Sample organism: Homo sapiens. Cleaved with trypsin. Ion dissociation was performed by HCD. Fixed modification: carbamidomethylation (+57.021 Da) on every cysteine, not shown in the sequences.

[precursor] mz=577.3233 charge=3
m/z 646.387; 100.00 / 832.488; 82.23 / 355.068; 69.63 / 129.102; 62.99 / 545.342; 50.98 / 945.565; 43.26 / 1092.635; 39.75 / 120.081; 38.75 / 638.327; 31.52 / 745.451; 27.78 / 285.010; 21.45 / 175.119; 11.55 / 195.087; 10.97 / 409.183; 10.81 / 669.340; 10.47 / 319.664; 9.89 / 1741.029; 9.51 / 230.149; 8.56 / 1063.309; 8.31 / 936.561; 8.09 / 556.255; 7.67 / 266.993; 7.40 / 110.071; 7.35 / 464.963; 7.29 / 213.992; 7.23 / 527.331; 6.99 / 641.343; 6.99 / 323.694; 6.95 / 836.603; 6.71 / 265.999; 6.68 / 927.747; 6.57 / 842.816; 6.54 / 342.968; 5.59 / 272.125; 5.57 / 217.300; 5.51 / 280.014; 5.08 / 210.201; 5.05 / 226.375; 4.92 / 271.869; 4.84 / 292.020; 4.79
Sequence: TKDVGHFLSVTGTVIR, 99%
Monoisotopic mass: 1728.9523 Da; Precursor mass error: -2.4 ppm; Matched intensity: 63%; Residues whose order the peaks leave open: T1-K2, D3-H6, G12-I15
Peak identities:
ion	m/z
y1	175.12
y5	545.34
y6	646.39
y6^2	323.69
y7	745.45
y8	832.49
y9	945.57
y10	1092.64
b2	230.15
b6	638.33
b6^2	319.66
y5-H2O	527.33
internal GH	195.09
internal DVG	272.13
internal DVGH	409.18
H immonium	110.07
F immonium	120.08